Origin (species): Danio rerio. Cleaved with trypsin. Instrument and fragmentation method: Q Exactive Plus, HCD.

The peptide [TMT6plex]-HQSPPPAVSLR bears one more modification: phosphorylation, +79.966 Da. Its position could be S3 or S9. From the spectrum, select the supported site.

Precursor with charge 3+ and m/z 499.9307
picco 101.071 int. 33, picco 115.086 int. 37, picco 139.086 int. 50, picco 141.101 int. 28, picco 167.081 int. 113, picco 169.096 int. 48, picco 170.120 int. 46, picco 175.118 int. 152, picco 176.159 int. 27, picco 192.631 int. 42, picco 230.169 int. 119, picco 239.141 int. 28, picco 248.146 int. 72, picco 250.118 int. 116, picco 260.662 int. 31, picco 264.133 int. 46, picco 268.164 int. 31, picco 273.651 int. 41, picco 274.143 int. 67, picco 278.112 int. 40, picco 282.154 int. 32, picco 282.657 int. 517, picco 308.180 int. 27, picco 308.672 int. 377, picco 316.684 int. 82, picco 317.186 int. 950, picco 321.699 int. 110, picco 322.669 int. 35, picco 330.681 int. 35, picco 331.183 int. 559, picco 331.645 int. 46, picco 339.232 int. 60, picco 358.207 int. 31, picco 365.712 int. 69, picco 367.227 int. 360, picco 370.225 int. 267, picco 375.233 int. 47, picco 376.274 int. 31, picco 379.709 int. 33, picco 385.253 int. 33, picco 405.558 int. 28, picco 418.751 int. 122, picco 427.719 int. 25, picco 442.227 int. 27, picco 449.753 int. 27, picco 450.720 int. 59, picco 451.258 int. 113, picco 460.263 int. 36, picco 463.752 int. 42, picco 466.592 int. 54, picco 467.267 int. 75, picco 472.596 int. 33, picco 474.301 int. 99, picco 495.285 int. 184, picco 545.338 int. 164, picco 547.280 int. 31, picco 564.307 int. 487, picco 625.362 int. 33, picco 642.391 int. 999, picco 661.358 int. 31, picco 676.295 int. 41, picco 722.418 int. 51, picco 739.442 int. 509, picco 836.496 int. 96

Agreement with y7^2+ at 370.225, y6 at 642.391 and y7 at 739.442 is found for S3 but not for S9. The residue carrying it is S3: [TMT6plex]-HQS[Phospho]PPPAVSLR.

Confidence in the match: very strong, 99%
Fragment assignments: 175.118: y1; 375.233: y3; 474.301: y4; 545.338: y5; 642.391: y6; 321.699: y6^2+; 739.442: y7; 370.225: y7^2+; 836.496: y8; 418.751: y8^2+; 367.227: b1; 495.285: b2; 248.146: b2^2+; 331.645: b3^2+; 358.207: y3-NH3; 625.362: y6-NH3; 722.418: y7-NH3; 239.141: b2-H2O^2+; 564.307: b3-H3PO4; 282.657: b3-H3PO4^2+; 661.358: b4-H3PO4; 331.183: b4-H3PO4^2+; 379.709: b5-H3PO4^2+; 463.752: b7-H3PO4^2+; 339.232: a1; 467.267: precursor-H3PO4^3+; 141.101: internal PA-CO; 169.096: internal PA; 268.164: internal PAV; 101.071: imm Q; 230.169: whole tag